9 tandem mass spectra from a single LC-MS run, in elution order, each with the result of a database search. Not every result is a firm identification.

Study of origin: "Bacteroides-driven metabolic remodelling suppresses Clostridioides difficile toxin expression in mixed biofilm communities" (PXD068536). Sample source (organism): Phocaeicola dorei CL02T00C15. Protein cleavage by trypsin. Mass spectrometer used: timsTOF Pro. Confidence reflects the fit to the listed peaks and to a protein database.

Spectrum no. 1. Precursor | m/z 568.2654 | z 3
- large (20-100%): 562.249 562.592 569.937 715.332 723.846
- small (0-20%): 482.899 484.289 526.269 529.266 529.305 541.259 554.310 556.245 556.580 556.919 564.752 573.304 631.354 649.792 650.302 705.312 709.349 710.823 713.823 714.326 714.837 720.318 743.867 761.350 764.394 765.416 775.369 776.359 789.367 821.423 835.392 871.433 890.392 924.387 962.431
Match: unknown
Precursor neutral mass: 1701.774 Da

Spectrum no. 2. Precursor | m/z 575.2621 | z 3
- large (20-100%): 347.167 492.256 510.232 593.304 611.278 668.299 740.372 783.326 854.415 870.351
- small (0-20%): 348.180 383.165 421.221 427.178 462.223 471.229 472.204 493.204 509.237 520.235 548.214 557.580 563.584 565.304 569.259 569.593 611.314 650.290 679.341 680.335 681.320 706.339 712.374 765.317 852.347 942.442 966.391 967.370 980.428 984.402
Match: none found
Precursor neutral mass: 1722.764 Da

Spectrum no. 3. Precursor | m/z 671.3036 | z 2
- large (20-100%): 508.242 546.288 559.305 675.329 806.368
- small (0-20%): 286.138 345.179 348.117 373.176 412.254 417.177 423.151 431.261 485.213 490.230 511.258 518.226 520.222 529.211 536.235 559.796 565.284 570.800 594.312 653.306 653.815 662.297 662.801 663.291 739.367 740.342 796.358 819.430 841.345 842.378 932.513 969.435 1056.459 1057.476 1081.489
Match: GLDSYMEDVANK
Confidence: almost certain, 99%
Precursor mass error: +0.6 ppm
Intensity explained: 56%
Cleavages seen: 6 of 11
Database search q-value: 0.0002
Precursor neutral mass: 1340.593 Da
Fragment ions:
286.14	b3+
345.18	a4+
373.18	b4+
431.26	y4+
485.21	y8++
508.24	a5+
518.23	b5-H2O+
520.22	y9-NH3++
536.24	b5+
546.29	y5+
662.30	precursor-H2O++
662.80	precursor-H2O++ M+1
675.33	y6+
806.37	y7+
969.44	y8+
1056.46	y9+

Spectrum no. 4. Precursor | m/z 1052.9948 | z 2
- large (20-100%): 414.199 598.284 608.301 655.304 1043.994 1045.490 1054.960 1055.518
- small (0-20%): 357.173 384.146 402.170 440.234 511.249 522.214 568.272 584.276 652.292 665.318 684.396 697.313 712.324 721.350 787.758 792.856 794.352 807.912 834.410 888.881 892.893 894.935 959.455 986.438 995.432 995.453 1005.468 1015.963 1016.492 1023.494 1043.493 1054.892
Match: unknown
Precursor neutral mass: 2103.975 Da

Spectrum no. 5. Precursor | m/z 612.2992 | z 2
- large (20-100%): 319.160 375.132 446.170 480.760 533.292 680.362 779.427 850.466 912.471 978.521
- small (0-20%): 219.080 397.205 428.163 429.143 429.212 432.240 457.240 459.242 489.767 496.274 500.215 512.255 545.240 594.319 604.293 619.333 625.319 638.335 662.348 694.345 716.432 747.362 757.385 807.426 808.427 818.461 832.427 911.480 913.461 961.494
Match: no reliable match
Precursor neutral mass: 1222.584 Da
Several fragments fit a peptide of similar m/z: DMQAVFTIDGK, 2+, precursor 612.80. Ions: y3+ 319.16, b3+ 375.13, b4+ 446.17, y5+ 533.29, b5+ 545.24, y6+ 680.36, y7+ 779.43, y8+ 850.47, y9+ 978.52

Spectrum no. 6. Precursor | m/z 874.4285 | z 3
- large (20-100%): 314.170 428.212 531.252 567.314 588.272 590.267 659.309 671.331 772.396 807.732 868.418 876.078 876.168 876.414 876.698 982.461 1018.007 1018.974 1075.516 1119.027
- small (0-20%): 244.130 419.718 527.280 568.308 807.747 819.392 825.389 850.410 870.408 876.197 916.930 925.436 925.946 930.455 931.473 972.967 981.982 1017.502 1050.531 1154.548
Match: not identified
Precursor neutral mass: 2620.264 Da

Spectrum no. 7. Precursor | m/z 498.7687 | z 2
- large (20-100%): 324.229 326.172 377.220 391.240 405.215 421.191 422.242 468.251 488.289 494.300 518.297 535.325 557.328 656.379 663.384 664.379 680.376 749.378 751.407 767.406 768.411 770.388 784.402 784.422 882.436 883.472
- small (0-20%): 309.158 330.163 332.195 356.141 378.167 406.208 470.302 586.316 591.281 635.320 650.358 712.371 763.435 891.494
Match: no confident match
Precursor neutral mass: 995.523 Da

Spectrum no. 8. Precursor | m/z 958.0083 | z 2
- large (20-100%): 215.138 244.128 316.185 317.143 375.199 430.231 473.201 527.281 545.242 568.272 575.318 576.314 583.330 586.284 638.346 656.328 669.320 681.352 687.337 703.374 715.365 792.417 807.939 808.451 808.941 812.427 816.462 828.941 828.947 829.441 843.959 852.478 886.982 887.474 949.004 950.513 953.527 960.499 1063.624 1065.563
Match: none found
Precursor neutral mass: 1914.002 Da

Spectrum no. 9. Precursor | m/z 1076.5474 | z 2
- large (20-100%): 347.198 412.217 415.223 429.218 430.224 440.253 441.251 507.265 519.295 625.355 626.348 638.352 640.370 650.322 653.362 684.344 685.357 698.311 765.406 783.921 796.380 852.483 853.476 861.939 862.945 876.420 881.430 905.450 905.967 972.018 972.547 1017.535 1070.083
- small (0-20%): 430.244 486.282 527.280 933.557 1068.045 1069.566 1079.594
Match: unknown
Precursor neutral mass: 2151.080 Da